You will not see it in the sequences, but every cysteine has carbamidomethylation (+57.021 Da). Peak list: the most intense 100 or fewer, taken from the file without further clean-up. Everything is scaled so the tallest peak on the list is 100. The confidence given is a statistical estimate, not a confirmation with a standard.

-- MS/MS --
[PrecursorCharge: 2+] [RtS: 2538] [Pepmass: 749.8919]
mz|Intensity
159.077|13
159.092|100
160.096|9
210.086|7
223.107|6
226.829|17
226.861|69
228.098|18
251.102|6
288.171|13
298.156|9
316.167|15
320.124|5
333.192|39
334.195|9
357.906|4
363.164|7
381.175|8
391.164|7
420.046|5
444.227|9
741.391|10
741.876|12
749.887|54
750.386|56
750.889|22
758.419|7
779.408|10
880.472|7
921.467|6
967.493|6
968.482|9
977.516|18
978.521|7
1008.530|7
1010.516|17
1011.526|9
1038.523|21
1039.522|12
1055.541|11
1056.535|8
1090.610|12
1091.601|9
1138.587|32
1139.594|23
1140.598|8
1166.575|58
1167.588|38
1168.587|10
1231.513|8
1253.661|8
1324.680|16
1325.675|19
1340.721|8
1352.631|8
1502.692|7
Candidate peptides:
#1 ASSYLTRTSAQWK (confidence 0.90)
Elemental formula: C66H103N19O21 | Monoisotopic mass: 1497.7576 Da | Error: +7.8 ppm | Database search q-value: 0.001 | Cleavage: one end was not made by the enzyme
Assignments: 159.092 -> imm W; 1166.575 -> b11; 750.386 -> parent++ 13C; 749.887 -> parent++; 333.192 -> y2; 1167.588 -> b11 13C; 1138.587 -> a11; 1139.594 -> a11 13C; 750.889 -> parent++ 13C2; 1038.523 -> b10; 228.098 -> b3-H2O; 977.516 -> y8; 316.167 -> y2-NH3; 159.077 -> b2; 1039.522 -> b10 13C; 1090.610 -> y9; 1168.587 -> b11 13C2; 779.408 -> b7; 444.227 -> y3-NH3; 160.096 -> imm W 13C; 334.195 -> y2 13C; 1253.661 -> y10; 1140.598 -> a11 13C2; 1340.721 -> y11; 391.164 -> b4-H2O; 978.521 -> y8 13C; 223.107 -> int SY-CO; 967.493 -> b9; 251.102 -> int SY

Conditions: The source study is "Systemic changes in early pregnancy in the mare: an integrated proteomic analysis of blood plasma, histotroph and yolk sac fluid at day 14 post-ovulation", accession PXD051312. Species sampled: Equus caballus. enzyme=trypsin. Method used for fragmentation: HCD.